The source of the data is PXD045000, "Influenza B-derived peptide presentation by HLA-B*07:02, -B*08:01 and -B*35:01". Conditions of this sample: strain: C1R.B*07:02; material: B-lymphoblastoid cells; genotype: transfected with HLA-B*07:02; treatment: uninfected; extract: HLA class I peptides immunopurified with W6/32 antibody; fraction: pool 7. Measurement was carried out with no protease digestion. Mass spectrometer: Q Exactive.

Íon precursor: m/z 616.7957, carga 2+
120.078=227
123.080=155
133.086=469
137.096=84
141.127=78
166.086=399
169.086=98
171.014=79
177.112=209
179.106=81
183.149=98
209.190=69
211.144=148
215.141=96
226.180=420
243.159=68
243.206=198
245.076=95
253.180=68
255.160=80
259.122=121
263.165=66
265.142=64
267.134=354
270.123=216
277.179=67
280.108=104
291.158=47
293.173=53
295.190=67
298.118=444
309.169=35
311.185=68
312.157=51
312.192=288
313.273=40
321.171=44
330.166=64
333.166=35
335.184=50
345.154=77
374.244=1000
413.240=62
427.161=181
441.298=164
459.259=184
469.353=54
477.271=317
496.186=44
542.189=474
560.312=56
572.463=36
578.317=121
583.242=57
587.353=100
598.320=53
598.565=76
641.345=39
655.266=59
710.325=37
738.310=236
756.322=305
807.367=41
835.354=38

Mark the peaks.
  166.086 y1 +F
  267.134 y2 +T
  477.271 y4 +PL
  578.317 y5 +T
  298.118 b2 +[Gln->pyro-Glu]-QW
  427.161 b3 +E
  542.189 b4 +D
  655.266 b5 +L
  756.322 b6 +T
  459.259 y4-H2O
  560.312 y5-H2O
  280.108 b2-H2O
  738.310 b6-H2O
  835.354 b7-H2O
  270.123 a2
  312.157 internal DLT-H2O
  312.192 internal LTP
  330.166 internal DLT
  413.240 internal TPLT

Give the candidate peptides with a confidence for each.
[Gln->pyro-Glu]-QWEDLTPLTF (99%)

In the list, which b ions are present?
b2, b3, b4, b5 and b6.

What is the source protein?
V-type proton ATPase subunit S1 (ATP6AP1, Q15904), residues 281 to 290.

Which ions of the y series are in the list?
y1, y2, y4 and y5.

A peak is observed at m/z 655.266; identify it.
The peak at m/z 655.266 comes from b5, that is, the first 5 residues (QWEDL), charge 1+.